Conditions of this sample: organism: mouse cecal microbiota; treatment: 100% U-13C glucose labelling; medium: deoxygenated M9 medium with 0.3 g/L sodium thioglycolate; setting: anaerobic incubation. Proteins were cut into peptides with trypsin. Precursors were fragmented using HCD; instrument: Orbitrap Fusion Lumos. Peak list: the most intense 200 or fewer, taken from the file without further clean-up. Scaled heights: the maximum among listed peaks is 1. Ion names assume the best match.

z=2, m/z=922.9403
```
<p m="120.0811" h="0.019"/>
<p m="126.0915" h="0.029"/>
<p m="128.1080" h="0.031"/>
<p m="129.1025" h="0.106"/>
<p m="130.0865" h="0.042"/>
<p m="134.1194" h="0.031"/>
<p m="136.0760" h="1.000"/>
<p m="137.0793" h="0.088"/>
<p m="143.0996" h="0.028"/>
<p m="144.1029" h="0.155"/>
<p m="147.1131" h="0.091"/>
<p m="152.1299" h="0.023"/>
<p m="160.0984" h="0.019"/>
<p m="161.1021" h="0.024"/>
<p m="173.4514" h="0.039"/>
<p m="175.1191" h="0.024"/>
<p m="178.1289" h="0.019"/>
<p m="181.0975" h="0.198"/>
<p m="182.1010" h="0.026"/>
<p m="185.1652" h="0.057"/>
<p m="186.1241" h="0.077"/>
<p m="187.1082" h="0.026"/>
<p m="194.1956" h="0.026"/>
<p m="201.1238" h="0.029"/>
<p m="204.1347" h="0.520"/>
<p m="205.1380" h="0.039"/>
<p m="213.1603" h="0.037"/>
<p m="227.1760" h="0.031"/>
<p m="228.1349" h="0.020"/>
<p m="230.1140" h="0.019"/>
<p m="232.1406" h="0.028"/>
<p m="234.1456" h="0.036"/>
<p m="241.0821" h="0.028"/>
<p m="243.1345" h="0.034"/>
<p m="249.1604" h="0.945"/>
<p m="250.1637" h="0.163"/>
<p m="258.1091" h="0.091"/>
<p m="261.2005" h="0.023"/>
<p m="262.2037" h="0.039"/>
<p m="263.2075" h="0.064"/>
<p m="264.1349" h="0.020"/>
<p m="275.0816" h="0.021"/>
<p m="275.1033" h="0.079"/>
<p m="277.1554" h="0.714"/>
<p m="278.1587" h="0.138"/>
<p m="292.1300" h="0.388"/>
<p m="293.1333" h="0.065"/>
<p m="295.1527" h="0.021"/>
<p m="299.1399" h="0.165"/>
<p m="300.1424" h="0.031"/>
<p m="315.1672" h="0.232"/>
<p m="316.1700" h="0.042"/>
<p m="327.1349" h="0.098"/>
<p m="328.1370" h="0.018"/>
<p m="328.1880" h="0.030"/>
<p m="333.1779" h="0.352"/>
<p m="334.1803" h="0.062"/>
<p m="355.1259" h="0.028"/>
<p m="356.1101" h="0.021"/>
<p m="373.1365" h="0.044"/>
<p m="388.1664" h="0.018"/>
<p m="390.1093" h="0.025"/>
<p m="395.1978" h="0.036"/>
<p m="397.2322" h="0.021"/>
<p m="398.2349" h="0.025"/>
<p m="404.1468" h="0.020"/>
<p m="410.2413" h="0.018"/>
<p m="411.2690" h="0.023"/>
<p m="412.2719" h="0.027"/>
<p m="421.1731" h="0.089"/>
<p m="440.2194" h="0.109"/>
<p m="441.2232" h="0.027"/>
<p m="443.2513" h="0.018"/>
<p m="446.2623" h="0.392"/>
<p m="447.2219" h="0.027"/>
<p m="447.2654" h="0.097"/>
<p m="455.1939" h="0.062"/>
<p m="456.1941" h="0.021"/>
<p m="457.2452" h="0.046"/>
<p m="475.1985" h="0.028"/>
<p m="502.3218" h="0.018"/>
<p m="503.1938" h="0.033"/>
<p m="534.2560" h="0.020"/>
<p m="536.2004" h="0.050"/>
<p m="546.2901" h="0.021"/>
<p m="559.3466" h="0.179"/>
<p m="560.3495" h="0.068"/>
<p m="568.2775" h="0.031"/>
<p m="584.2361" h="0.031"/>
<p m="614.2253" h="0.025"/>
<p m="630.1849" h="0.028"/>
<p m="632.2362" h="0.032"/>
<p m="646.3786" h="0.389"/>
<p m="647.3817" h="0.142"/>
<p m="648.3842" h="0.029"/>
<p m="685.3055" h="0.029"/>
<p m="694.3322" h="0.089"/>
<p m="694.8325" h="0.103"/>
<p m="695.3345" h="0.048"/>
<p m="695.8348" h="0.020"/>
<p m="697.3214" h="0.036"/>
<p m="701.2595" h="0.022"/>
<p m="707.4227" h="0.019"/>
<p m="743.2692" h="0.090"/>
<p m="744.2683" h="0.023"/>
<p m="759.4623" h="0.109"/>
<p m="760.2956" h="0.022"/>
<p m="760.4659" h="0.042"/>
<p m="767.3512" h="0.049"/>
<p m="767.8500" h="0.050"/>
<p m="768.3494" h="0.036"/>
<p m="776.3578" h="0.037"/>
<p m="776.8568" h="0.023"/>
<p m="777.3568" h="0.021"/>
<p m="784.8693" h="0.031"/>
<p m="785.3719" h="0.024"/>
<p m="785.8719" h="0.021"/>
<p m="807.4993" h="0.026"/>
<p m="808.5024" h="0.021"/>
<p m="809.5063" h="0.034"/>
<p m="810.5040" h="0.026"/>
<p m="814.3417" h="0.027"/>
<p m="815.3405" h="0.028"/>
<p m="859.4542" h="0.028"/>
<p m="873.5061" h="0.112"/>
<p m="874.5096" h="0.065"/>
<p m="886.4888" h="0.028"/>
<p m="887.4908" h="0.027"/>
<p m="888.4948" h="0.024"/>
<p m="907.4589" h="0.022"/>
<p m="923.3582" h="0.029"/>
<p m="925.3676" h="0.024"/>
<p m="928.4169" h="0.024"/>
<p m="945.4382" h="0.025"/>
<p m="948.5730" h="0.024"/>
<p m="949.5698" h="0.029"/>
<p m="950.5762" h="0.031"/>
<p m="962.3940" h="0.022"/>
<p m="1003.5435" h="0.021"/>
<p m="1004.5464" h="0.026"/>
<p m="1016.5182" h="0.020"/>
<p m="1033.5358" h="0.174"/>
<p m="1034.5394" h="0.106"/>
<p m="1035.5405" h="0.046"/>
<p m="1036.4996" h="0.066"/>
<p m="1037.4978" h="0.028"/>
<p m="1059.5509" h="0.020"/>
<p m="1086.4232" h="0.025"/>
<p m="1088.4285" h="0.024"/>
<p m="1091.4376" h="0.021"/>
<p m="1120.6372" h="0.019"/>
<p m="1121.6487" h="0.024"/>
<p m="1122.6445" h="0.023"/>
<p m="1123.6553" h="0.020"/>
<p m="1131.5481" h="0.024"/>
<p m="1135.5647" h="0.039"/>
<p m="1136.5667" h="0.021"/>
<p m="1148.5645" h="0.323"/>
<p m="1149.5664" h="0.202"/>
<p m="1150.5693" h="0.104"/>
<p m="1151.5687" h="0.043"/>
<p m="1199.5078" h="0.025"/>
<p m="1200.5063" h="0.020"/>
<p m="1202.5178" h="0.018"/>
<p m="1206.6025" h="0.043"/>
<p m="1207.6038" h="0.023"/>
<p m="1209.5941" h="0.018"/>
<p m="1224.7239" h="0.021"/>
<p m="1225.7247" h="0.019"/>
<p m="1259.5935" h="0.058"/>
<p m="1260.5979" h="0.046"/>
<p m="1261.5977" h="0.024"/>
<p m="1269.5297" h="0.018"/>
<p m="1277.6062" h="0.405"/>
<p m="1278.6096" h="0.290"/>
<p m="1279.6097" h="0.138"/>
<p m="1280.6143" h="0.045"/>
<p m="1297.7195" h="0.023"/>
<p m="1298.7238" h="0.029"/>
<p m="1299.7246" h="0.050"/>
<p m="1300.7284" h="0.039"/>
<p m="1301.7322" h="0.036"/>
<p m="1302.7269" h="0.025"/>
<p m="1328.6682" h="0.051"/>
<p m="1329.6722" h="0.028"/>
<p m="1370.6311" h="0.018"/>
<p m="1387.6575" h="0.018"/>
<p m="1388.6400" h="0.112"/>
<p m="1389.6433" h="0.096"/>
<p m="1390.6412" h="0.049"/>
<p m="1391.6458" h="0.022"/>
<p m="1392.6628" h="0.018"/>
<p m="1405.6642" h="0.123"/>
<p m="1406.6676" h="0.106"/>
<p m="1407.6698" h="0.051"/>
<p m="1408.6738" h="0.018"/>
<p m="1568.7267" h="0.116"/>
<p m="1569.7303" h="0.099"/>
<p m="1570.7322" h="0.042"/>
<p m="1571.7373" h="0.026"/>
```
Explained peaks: 147.1131: y1 +K; 204.1347: y2 +G; 333.1779: y3 +E; 446.2623: y4 +L; 559.3466: y5 +L; 646.3786: y6 +S; 759.4623: y7 +L; 873.5061: y8 +N; 1033.5358: y9 +C[+57.0215]; 1148.5645: y10 +D; 1277.6062: y11 +E; 1405.6642: y12 +Q; 1568.7267: y13 +Y; 784.8693: y13^2+; 277.1554: b2 +IY; 440.2194: b3 +Y; 568.2775: b4 +Q; 697.3214: b5 +E; 1086.4232: b8 +DC[+57.0215]N; 1199.5078: b9 +L; 129.1025: y1-18; 130.0865: y1-17; 186.1241: y2-18; 187.1082: y2-17; 315.1672: y3-18; 1016.5182: y9-17; 1131.5481: y10-17; 1259.5935: y11-18; 1387.6575: y12-18; 1388.6400: y12-17; 694.3322: y12-18^2+; 776.3578: y13-17^2+; 249.1604: a2; 201.1238: internal LS; 227.1760: internal LL; 228.1349: internal NL; 230.1140: internal QE-28; 243.1345: internal LE; 258.1091: internal QE; 264.1349: internal YQ-28; 275.0816: internal C[+57.0215]N; 292.1300: internal YQ; 299.1399: internal YY-28; 327.1349: internal YY; 355.1259: internal QED-18; 373.1365: internal QED; 388.1664: internal C[+57.0215]NL; 390.1093: internal DC[+57.0215]N; 421.1731: internal YQE; 443.2513: internal SLLE; 455.1939: internal YYQ; 475.1985: internal C[+57.0215]NLS; 503.1938: internal DC[+57.0215]NL; 536.2004: internal YQED; 584.2361: internal YYQE; 136.0760: imm Y; 137.0793: imm Y M+1; 205.1380: y2 M+1; 250.1637: a2 M+1; 278.1587: b2 M+1; 293.1333: internal YQ M+1; 300.1424: internal YY-28 M+1; 316.1700: y3-18 M+1; 328.1370: internal YY M+1; 334.1803: y3 M+1; 441.2232: b3 M+1; 447.2654: y4 M+1; 456.1941: internal YYQ M+1; 560.3495: y5 M+1; 647.3817: y6 M+1; 648.3842: y6 M+2; 694.8325: y12-18^2+ M+1; 695.3345: y12-18^2+ M+2; 695.8348: y12-18^2+ M+3; 760.4659: y7 M+1; 776.8568: y13-17^2+ M+1; 777.3568: y13-17^2+ M+2; 785.3719: y13^2+ M+1; 785.8719: y13^2+ M+2; 874.5096: y8 M+1; 1034.5394: y9 M+1; 1035.5405: y9 M+2; 1149.5664: y10 M+1; 1150.5693: y10 M+2; 1151.5687: y10 M+3; 1200.5063: b9 M+1; 1260.5979: y11-18 M+1; 1261.5977: y11-18 M+2; 1278.6096: y11 M+1; 1279.6097: y11 M+2; 1280.6143: y11 M+3; 1389.6433: y12-17 M+1; 1390.6412: y12-17 M+2; 1391.6458: y12-17 M+3; 1406.6676: y12 M+1; 1407.6698: y12 M+2; 1408.6738: y12 M+3; 1569.7303: y13 M+1; 1570.7322: y13 M+2; 1571.7373: y13 M+3
First choice: IYYQEDC[+57.0215]NLSLLEGK (confidence 99%)
PTMs: carbamidomethylation on C7
Mass error: -0.1 ppm
Intensity explained: 78%
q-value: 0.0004
Precursor neutral mass: 1843.866 Da